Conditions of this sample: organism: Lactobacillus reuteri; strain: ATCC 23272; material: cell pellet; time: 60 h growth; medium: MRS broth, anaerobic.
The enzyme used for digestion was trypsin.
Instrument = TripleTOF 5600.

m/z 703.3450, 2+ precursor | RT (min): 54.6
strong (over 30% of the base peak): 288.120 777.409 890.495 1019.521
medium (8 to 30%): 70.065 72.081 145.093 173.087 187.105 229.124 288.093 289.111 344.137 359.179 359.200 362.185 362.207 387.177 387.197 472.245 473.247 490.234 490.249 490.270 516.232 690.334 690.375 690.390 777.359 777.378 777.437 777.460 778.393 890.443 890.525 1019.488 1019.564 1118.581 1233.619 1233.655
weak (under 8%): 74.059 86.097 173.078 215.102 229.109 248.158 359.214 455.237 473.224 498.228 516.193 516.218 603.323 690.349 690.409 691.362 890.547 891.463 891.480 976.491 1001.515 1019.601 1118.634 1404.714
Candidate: TADVELSSIQNTK
Conf.: very high
Formula: C58H100N16O24 | Precursor mass error: -24.3 ppm | Matched intensity: 54% | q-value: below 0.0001
Peak identities: 72.081 is Imm-V | 74.059 is a1 | 86.097 is Imm-L/I | 145.093 is a2 | 173.087 is b2 | 187.105 is int(DV-CO) | 215.102 is int(DV) | 248.158 is y2 | 288.120 is b3 | 362.207 is y3 | 387.197 is b4 | 472.245 is y4-H2O | 473.247 is y4-NH3 | 490.270 is y4 | 498.228 is b5-H2O | 516.232 is b5 | 603.323 is y5 | 690.375 is y6 | 777.409 is y7 | 890.495 is y8 | 1001.515 is y9-H2O | 1019.521 is y9 | 1118.581 is y10 | 1233.619 is y11